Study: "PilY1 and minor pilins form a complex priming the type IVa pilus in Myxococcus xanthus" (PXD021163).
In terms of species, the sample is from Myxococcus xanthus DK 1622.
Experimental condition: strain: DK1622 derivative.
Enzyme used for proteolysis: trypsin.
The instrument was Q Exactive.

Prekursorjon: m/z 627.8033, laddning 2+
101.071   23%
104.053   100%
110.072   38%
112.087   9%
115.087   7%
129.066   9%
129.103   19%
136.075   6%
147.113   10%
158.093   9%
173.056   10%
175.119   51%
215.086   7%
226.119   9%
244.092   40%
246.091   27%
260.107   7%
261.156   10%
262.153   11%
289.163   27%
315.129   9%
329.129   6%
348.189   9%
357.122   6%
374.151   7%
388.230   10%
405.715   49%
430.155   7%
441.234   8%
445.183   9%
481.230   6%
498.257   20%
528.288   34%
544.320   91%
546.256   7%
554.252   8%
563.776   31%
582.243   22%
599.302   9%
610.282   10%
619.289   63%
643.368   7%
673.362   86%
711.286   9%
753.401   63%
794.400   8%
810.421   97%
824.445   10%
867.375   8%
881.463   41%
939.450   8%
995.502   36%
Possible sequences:
  GAMNAHEGVVNR | 0.99
Elemental formula: C50H83N19O17S | Monoisotopic mass: 1253.5935 Da | Matched intensity: 74% | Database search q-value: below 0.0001 | From protein: Non-ribosomal peptide synthetase/polyketide synthase (MXAN_3779, Q1D5W2) | Position in protein: 1316-1327 | Species: Myxococcus xanthus
Labelled peaks:
101.071	a2
104.053	immonium M
110.072	immonium H
112.087	immonium R-NH3
129.066	b2
158.093	y1-NH3
175.119	y1
246.091	int. MN
260.107	b3
289.163	y2
357.122	b4-NH3
374.151	b4
388.230	y3
405.715	y7 2+
441.234	y8 2+
445.183	b5
498.257	y9 2+
544.320	y5
554.252	a6
563.776	y10 2+
582.243	b6
599.302	y11 2+
619.289	precursor-NH3 2+
673.362	y6
711.286	b7
810.421	y7
867.375	b9
881.463	y8
995.502	y9
Another precursor seems to contribute: DGAADAPQPAAGGR, 2+, precursor 627.30. Ions: b2 173.056, b3 244.092, b4 315.129, b5 430.155, y6 528.288, y8 753.401